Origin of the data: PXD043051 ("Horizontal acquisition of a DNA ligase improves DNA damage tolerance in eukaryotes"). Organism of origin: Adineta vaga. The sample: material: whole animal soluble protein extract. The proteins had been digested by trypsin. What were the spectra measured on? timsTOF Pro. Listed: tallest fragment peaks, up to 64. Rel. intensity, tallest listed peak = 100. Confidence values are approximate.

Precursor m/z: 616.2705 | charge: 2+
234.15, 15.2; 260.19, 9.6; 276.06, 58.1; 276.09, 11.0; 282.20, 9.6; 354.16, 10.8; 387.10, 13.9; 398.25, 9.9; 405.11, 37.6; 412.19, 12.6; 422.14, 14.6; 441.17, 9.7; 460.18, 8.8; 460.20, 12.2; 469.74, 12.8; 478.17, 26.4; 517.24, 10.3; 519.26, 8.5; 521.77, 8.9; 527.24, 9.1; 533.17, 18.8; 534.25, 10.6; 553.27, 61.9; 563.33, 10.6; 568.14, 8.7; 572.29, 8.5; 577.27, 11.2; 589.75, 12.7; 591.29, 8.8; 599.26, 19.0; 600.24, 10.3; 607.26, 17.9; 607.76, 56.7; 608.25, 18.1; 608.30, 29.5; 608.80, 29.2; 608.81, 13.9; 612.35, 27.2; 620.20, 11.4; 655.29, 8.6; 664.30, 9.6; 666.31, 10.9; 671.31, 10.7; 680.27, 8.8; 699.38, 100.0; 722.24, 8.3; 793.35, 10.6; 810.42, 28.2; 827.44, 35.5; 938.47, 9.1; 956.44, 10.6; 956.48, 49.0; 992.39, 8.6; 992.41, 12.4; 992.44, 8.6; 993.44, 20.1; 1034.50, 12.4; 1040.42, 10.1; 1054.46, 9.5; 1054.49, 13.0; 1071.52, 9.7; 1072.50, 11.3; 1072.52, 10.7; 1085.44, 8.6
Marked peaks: y5 612.35, y6 +S 699.38, y7 +Q 827.44, y8 +E 956.48, y9 +D 1071.52, b2 +C[Carbamidomethyl]D 276.06, b3 +E 405.11, b4 +Q 533.17, b5 +S 620.20, b9 1085.44, y7-NH3 810.42, y8-H2O 938.47, y8-H2O^2+ 469.74, y9-NH3 1054.49, b3-H2O 387.10, b8-NH3^2+ 478.17, parent-H2O^2+ 607.26, parent-NH3^2+ 607.76, y9 isotope 1072.52
Top candidate: C[Carbamidomethyl]DEQSTNHLK
How sure: 0.95
Alternatives: none close
Modified residues: carbamidomethylation on C1
Formula: C48H78N16O20S
Monoisotopic mass: 1230.5299 Da
Explained intensity: 48%
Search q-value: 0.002
Order not fixed by the main ion series: T6-L9